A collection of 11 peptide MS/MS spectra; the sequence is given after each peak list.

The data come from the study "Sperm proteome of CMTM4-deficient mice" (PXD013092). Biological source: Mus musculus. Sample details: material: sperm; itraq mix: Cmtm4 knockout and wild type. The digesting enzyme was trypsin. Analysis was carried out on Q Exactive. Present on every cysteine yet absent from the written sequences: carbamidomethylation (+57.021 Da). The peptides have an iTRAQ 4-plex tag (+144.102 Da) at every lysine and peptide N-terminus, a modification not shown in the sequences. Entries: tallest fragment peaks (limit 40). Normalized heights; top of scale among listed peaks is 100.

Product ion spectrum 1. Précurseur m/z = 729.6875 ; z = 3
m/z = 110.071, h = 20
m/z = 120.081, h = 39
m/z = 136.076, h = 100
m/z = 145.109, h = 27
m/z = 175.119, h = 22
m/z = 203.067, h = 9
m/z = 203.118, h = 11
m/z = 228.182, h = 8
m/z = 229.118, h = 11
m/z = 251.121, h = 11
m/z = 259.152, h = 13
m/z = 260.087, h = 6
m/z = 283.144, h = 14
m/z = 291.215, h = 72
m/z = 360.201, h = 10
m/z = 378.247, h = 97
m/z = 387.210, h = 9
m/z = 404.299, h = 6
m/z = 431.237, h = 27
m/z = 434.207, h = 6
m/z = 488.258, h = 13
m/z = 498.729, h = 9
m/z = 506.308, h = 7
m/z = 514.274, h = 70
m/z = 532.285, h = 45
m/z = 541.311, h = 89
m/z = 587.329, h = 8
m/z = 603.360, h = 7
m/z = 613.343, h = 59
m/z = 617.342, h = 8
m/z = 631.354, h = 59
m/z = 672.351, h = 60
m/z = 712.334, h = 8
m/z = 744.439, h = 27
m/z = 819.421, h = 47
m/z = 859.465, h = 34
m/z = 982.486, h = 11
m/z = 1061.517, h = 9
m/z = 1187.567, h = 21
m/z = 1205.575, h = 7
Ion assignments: Imm-Y 136.076 | y2 378.247 | y3 541.311 | y1 291.215 | b4-H2O 514.274 | y4 672.351 | b5 631.354 | b5-H2O 613.343 | y5 819.421 | b4 532.285 | Imm-F 120.081 | b7 859.465 | b6 744.439 | tag ion 145.109 | b3 431.237 | b11-H2O 1187.567 | b1 259.152 | internal-LD 229.118 | y6 982.486 | b2 360.201 | b9 1061.517 | internal-DS 203.067 | b11 1205.575 | a5 603.360 | internal-SDG 260.087
Potential peptides:
#1 NTATVLDSDGSYFMYSK | 0.99
Intensity explained: 86% | Cleavages seen: 14 of 16

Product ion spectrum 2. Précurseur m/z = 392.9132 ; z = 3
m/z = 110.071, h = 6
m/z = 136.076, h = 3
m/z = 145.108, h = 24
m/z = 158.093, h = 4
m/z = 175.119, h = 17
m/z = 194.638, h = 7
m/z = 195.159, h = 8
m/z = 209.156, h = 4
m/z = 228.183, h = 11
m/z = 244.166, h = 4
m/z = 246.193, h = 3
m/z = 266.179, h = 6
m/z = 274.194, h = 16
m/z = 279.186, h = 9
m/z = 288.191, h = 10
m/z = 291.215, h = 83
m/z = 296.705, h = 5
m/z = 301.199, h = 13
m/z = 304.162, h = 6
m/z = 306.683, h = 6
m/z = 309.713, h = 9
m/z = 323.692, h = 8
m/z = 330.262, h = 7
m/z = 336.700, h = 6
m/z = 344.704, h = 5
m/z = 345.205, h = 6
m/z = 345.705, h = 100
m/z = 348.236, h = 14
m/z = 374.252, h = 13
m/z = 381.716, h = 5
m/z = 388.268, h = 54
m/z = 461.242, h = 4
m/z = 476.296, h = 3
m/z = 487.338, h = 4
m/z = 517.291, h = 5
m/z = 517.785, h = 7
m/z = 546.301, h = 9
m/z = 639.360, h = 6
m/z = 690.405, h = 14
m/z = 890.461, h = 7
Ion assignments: b4^2 345.705 | y1 291.215 | y2 388.268 | tag ion 145.108 | b4 690.405 | b3^2 288.191 | b3-H2O^2 279.186 | y2^2 194.638 | b4-H2O^2 336.700 | y3 487.338 | b1^2 209.156
Potential peptides:
#1 KGTDVPK | 0.99
Intensity explained: 60% | Cleavages seen: 5 of 6

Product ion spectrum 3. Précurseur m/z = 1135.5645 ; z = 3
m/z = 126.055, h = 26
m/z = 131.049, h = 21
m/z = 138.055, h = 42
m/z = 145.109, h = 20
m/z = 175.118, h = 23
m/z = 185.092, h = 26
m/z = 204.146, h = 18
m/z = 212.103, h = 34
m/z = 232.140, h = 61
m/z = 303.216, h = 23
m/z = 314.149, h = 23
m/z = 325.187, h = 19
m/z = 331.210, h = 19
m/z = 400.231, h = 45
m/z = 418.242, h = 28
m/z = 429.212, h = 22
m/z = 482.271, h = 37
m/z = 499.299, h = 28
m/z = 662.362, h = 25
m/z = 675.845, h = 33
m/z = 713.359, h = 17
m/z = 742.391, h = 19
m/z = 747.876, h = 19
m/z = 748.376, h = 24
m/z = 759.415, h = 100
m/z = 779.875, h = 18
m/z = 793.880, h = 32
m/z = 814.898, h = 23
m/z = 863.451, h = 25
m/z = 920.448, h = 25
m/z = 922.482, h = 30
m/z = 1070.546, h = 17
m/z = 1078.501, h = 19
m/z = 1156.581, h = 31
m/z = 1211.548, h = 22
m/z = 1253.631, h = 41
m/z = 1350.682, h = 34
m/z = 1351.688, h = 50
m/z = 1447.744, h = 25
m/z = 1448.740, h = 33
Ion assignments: y6 759.415 | b1 232.140 | y11 M+1 1351.688 | b3-H2O 400.231 | y10 1253.631 | y4-NH3 482.271 | internal-PN 212.103 | y11 1350.682 | y11^2 675.845 | y12 M+1 1448.740 | y9 1156.581 | y7 922.482 | y4 499.299 | b3 418.242 | internal-SP 185.092 | y12 1447.744 | b16-NH3^2 920.448 | b5 662.362 | y1 175.118 | a2 303.216 | internal-PPSF 429.212 | tag ion 145.109 | internal-PNL 325.187 | b2 331.210 | y6-NH3 742.391 | a1 204.146 | b12^2 713.359
Potential peptides:
#1 SVSPFGHRPGMQCAVTTPPPSFYPYPNLR | 0.90
Intensity explained: 73% | Cleavages seen: 13 of 28

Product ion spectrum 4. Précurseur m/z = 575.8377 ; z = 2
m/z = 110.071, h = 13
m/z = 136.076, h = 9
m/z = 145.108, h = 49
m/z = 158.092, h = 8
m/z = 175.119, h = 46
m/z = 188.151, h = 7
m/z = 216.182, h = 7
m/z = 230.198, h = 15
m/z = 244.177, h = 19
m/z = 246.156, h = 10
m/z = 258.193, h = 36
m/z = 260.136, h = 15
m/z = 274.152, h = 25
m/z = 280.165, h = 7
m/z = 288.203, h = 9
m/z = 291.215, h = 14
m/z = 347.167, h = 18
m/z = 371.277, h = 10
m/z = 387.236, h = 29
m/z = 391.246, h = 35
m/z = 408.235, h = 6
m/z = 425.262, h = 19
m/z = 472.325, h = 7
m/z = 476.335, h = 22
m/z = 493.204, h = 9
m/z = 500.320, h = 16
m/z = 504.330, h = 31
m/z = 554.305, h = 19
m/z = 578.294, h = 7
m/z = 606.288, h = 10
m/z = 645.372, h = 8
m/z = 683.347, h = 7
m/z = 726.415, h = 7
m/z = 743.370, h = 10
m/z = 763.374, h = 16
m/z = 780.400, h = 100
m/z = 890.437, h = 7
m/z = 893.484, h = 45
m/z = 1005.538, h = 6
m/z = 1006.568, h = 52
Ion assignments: y6 780.400 | tag ion 145.108 | y1 175.119 | y7 893.484 | b1 258.193 | y4 554.305 | y3 425.262 | y6-NH3 763.374 | a1 230.198 | Imm-H 110.071 | internal-PEEHL 606.288 | b2 371.277 | internal-PEEH 493.204 | y2 288.203 | y1-NH3 158.092 | y5 683.347 | b5 726.415 | y3-NH3 408.235
Potential peptides:
#1 LLPEEHLR | 0.99
Intensity explained: 54% | Cleavages seen: 7 of 7

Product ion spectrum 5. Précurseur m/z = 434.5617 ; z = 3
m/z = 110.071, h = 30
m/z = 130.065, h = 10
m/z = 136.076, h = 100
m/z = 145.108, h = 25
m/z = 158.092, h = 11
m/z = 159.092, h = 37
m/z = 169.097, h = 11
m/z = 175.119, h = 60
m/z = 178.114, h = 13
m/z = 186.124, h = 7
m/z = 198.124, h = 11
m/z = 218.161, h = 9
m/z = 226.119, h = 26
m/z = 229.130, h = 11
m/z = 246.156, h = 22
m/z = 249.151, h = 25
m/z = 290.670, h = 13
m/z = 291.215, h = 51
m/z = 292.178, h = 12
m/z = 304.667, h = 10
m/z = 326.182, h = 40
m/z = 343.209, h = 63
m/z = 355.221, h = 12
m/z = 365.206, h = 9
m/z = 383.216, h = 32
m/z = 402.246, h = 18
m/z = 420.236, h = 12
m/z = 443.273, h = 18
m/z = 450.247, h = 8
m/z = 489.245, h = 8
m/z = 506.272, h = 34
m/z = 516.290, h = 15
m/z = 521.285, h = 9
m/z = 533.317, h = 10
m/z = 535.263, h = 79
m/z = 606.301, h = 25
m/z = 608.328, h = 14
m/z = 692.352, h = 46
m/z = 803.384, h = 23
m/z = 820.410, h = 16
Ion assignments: Imm-Y 136.076 | b3 535.263 | y1 291.215 | tag ion 145.108 | b4 606.301 | y2-NH3 402.246 | y3-NH3 516.290 | b1 292.178 | b2 420.236 | y3 533.317
Potential peptides:
#1 FQDAYNQK | 0.99
Intensity explained: 35% | Cleavages seen: 6 of 7

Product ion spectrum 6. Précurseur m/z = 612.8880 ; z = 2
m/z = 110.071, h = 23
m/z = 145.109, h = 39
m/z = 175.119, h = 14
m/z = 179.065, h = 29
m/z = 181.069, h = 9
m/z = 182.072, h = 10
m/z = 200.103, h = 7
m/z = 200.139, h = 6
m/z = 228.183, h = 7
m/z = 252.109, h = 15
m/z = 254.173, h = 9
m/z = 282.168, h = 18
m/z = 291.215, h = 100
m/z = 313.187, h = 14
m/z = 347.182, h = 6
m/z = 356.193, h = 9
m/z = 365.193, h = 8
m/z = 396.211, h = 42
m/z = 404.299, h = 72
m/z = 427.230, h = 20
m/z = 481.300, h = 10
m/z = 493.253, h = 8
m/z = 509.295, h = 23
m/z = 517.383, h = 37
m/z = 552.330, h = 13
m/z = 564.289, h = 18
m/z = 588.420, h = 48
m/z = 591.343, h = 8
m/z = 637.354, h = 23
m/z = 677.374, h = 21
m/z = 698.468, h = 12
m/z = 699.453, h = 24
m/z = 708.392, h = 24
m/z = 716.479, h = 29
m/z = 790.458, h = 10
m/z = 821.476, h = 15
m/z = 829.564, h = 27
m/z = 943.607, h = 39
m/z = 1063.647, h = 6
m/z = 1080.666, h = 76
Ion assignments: y1 291.215 | y2 404.299 | y4 588.420 | b2 396.211 | y7 943.607 | tag ion 145.109 | y3 517.383 | y5 716.479 | y6 829.564 | y5-NH3 699.453 | b5 708.392 | b4 637.354 | Imm-H 110.071 | b3 509.295 | internal-NIQA 427.230 | b1 282.168 | b6 821.476 | internal-IQA 313.187 | a3 481.300 | internal-NIQ 356.193 | a1 254.173 | internal-QA 200.103
Potential peptides:
#1 HNIQALLK | 0.99
Intensity explained: 70% | Cleavages seen: 7 of 7

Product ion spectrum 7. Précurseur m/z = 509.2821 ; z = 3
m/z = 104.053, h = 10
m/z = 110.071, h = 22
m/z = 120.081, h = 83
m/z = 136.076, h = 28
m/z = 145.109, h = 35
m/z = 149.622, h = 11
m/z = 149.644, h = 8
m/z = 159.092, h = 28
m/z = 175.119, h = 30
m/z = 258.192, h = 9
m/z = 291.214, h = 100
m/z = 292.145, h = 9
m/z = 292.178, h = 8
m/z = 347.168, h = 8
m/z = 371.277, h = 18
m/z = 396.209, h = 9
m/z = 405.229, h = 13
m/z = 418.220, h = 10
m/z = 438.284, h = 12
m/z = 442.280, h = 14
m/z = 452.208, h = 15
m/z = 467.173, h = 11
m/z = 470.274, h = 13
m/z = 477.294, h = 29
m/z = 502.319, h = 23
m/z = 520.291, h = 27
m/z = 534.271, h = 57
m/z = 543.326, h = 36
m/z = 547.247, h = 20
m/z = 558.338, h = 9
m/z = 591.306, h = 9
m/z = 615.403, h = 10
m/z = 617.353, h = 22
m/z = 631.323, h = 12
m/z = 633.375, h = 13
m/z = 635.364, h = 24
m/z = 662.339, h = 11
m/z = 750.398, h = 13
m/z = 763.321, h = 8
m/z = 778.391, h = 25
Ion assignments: y1 291.214 | Imm-F 120.081 | b3 534.271 | tag ion 145.109 | y2 477.294 | Imm-W 159.092 | b5 778.391 | y4 635.364 | y4-H2O 617.353 | b2 405.229 | a5 750.398 | b3-CH4SO 470.274 | b4 631.323 | Imm-M 104.053 | b1 292.145
Potential peptides:
#1 M[Oxidation]IEPFLGTWK | 0.99
Intensity explained: 55% | Cleavages seen: 8 of 9

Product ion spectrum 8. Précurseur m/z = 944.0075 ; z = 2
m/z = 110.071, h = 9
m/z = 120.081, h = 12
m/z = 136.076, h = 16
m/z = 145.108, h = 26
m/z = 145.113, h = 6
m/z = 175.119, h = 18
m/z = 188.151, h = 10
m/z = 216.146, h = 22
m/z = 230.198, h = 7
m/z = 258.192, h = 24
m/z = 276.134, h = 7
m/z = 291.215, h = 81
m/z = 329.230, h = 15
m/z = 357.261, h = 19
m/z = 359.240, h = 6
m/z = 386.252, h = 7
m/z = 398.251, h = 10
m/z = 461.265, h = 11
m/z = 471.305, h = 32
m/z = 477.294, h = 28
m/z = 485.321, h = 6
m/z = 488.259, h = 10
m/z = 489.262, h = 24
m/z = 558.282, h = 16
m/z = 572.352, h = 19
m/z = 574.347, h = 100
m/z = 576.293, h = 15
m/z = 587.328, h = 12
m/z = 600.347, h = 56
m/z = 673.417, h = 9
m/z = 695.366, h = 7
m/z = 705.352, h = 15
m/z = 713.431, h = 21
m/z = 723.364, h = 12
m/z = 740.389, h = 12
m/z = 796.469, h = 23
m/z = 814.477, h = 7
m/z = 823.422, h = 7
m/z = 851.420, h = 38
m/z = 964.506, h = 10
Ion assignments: y3 574.347 | y1 291.215 | b6 851.420 | y2 477.294 | tag ion 145.108 | b3 489.262 | b1 216.146 | Imm-Y 136.076 | b4-H2O 558.282 | b2 329.230 | b4 576.293 | b5-H2O 705.352 | Imm-F 120.081 | b5 723.364 | a3 461.265 | a1 188.151 | b7 964.506 | y4 673.417 | a5 695.366 | a6 823.422 | internal-FQ 276.134
Potential peptides:
#1 ALCSFQIYSVPWK | 0.99
Intensity explained: 61% | Cleavages seen: 11 of 12

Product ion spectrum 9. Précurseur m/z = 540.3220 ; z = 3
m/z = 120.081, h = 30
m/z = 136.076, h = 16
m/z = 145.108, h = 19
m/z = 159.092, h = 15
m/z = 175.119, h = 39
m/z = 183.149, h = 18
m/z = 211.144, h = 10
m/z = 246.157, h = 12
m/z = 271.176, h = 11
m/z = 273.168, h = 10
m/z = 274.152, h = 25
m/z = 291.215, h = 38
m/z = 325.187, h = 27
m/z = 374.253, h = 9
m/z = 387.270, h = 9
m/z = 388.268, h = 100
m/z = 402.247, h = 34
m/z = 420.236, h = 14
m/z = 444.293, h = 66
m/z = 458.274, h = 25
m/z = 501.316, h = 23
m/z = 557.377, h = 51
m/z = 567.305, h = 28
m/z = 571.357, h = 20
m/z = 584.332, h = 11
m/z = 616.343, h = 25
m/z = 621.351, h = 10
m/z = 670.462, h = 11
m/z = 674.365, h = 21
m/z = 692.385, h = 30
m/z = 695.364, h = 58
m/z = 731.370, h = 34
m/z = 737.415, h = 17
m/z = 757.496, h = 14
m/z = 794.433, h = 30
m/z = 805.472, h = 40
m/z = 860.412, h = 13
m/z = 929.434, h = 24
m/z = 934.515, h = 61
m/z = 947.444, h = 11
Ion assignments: y2 388.268 | b4 695.364 | y1 291.215 | Imm-F 120.081 | b5 794.433 | b3 567.305 | internal-QVP 325.187 | tag ion 145.108 | b2 420.236 | b1 273.168
Potential peptides:
#1 QFFQVPLNIPK | 0.99
Intensity explained: 33% | Cleavages seen: 7 of 10

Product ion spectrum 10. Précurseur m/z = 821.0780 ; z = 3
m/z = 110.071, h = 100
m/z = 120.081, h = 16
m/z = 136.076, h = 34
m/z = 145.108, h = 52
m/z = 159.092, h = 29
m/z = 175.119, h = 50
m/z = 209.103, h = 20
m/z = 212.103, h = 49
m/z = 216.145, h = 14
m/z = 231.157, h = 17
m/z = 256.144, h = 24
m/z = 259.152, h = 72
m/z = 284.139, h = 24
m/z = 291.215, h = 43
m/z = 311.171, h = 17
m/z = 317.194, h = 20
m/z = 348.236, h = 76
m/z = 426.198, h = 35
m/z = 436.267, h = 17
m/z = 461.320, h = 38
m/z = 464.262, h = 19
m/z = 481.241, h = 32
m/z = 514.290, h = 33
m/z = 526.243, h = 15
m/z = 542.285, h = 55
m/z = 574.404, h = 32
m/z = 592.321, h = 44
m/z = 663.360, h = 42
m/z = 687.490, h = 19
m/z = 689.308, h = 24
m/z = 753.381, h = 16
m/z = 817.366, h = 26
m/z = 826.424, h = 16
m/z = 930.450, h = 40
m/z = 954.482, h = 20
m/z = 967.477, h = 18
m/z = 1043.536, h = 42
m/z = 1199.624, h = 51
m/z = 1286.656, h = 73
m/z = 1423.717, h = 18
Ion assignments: Imm-H 110.071 | y11 1286.656 | b1 259.152 | b3 542.285 | tag ion 145.108 | y10 1199.624 | y1 175.119 | internal-PN 212.103 | y8 1043.536 | y7 930.450 | internal-PNVD 426.198 | Imm-Y 136.076 | a3 514.290 | Imm-W 159.092 | y6 817.366 | internal-PW-CO 256.144 | internal-PW 284.139 | y5 689.308 | internal-AH 209.103 | y12 1423.717 | b7 967.477 | a1 231.157 | internal-PNV 311.171 | b5 753.381 | y4 526.243
Potential peptides:
#1 NPWPNVDAHSGVLLQYYGMR | 0.99
Intensity explained: 68% | Cleavages seen: 13 of 19

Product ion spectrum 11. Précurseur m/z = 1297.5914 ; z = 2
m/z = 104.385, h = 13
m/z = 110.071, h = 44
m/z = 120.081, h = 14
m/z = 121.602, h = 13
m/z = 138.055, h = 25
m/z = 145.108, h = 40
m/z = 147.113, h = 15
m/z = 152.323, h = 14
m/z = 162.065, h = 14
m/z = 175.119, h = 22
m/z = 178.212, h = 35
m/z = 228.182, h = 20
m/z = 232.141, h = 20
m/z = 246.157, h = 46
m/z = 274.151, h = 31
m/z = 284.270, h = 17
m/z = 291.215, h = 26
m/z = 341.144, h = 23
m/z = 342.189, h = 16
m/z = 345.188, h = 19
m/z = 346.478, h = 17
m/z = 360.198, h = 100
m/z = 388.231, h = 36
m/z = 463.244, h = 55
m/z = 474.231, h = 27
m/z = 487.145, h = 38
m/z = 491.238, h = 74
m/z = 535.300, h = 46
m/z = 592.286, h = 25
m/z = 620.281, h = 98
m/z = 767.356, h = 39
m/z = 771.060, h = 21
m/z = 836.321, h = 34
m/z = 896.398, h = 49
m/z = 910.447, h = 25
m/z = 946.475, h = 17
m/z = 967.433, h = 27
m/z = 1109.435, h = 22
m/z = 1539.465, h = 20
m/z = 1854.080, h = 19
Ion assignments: b2 360.198 | b4 620.281 | b3 491.238 | a3 463.244 | b6 896.398 | internal-FKD 535.300 | tag ion 145.108 | b5 767.356 | b7 967.433 | a4 592.286 | internal-PNE 341.144 | b1 232.141 | b2-H2O 342.189 | Imm-F 120.081
Potential peptides:
#1 SQMEFEAQVFKDPNEFNDM | 0.90
Intensity explained: 50% | Cleavages seen: 7 of 18